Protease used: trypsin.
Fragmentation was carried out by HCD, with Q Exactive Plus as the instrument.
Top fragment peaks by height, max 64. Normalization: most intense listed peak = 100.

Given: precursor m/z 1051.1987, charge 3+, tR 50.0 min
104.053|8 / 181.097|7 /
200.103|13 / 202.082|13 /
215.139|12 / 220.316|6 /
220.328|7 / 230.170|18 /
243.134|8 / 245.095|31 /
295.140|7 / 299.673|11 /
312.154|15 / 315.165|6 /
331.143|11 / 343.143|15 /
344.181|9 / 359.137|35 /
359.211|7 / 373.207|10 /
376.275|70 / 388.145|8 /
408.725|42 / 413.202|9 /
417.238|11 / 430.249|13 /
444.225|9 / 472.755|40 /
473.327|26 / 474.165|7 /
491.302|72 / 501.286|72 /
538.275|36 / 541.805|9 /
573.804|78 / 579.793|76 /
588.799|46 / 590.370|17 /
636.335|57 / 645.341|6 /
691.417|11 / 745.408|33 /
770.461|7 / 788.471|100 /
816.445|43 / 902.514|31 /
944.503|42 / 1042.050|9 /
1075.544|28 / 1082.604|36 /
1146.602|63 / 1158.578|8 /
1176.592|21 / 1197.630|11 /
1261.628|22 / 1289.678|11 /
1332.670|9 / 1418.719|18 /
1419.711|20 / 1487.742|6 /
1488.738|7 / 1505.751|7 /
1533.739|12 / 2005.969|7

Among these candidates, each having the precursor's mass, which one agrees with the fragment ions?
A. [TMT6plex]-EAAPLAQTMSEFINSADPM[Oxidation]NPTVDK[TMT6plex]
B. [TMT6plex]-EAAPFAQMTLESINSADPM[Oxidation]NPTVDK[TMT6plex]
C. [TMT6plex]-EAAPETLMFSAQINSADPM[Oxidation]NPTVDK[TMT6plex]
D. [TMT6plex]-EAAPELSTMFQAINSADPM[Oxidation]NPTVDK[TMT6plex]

B

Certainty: 99%
Marked peaks: 376.275: y1 | 491.302: y2 | 590.370: y3 | 691.417: y4 | 788.471: y5 | 902.514: y6 | 1146.602: y8 | 573.804: y8++ | 1261.628: y9 | 1332.670: y10 | 1533.739: y12 | 359.211: b1 | 430.249: b2 | 501.286: b3 | 745.408: b5 | 816.445: b6 | 944.503: b7 | 1075.544: b8 | 1176.592: b9 | 1289.678: b10 | 1418.719: b11 | 1505.751: b12 | 2005.969: b17 | 770.461: y5-H2O | 1082.604: y8-CH4SO | 541.805: y8-CH4SO++ | 1197.630: y9-CH4SO | 1158.578: b9-H2O | 1487.742: b12-H2O | 200.103: AQ internal | 202.082: NS internal | 215.139: TL internal | 243.134: LE internal | 245.095: PM[Oxidation] internal | 315.165: SIN internal | 331.143: AQM internal | 344.181: TLE internal | 359.137: PM[Oxidation]N internal | 388.145: NSAD internal | 413.202: PTVD internal | 444.225: PFAQ internal | 474.165: DPM[Oxidation]N internal | 104.053: immonium M | 230.170: cleaved tag | 1419.711: b11 M+1 | 1488.738: b12-H2O M+1